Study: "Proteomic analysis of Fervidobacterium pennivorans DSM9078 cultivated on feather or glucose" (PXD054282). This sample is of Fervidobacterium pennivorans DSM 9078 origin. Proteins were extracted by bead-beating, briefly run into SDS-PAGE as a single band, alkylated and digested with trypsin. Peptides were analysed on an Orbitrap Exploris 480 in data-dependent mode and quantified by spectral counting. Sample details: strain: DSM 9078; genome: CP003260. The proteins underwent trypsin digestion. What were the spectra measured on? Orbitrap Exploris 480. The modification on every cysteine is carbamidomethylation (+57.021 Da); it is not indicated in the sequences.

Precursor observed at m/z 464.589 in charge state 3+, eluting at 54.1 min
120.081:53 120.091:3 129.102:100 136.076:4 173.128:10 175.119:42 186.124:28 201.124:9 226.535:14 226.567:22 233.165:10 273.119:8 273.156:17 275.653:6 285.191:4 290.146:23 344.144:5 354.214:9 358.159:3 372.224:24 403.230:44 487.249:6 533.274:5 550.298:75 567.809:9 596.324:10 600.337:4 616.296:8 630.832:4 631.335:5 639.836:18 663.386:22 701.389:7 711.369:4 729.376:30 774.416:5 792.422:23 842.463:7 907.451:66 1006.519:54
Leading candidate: ISGKVDEIFIDR (0.99)
Modifications: none
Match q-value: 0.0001
Protein match: Peptidase family protein (Ferpe_1344, H9UD28)
Location: 29-40
Order not shown by the fragments: none
Peaks accounted for:
| m/z | ion |
|---|---|
| 175.119 | y1+ |
| 290.146 | y2+ |
| 403.230 | y3+ |
| 550.298 | y4+ |
| 275.653 | y4++ |
| 663.386 | y5+ |
| 792.422 | y6+ |
| 907.451 | y7+ |
| 1006.519 | y8+ |
| 567.809 | y9++ |
| 596.324 | y10++ |
| 639.836 | y11++ |
| 201.124 | b2+ |
| 600.337 | b6+ |
| 729.376 | b7+ |
| 842.463 | b8+ |
| 273.119 | y2-NH3+ |
| 533.274 | y4-NH3+ |
| 774.416 | y6-H2O+ |
| 630.832 | y11-H2O++ |
| 711.369 | b7-H2O+ |
| 173.128 | a2+ |
| 186.124 | internal-GK |
| 273.156 | internal-SGK |
| 285.191 | internal-GKV |
| 344.144 | internal-VDE |
| 358.159 | internal-DEI |
| 372.224 | internal-SGKV |
| 120.081 | immonium F |
| 631.335 | y11-H2O++ 13C |